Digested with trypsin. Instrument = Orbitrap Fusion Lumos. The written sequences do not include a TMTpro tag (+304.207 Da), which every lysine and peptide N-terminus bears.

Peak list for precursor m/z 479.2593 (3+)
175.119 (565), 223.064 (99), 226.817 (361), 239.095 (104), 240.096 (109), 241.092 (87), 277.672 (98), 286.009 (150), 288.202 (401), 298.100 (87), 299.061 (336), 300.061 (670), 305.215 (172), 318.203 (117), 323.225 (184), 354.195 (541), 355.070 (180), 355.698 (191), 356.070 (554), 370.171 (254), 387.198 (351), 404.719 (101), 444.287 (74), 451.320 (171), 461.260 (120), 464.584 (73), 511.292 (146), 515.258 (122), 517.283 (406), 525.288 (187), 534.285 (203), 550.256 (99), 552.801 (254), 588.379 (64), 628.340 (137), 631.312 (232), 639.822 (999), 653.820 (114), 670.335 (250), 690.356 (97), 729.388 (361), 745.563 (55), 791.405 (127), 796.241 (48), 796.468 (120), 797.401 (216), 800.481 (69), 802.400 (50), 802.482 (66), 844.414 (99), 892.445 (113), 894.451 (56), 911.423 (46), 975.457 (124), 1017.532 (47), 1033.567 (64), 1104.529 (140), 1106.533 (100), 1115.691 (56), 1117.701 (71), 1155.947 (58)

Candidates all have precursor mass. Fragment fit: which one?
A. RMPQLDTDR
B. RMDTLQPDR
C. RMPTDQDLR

Candidate B: RMDTLQPDR. Matches (b and y ions) = 3 for A, 11 for B and 5 for C.

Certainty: near certain
Fragment annotation: y1+ (175.119), y3+ (387.198), y4+ (515.258), y5+ (628.340), y6+ (729.388), y7+ (844.414), y8+ (975.457), b3++ (354.195), b4++ (404.719), b5++ (461.260), b6++ (525.288), y3-NH3+ (370.171), b3-NH3+ (690.356), b4-NH3+ (791.405), whole tag (305.215)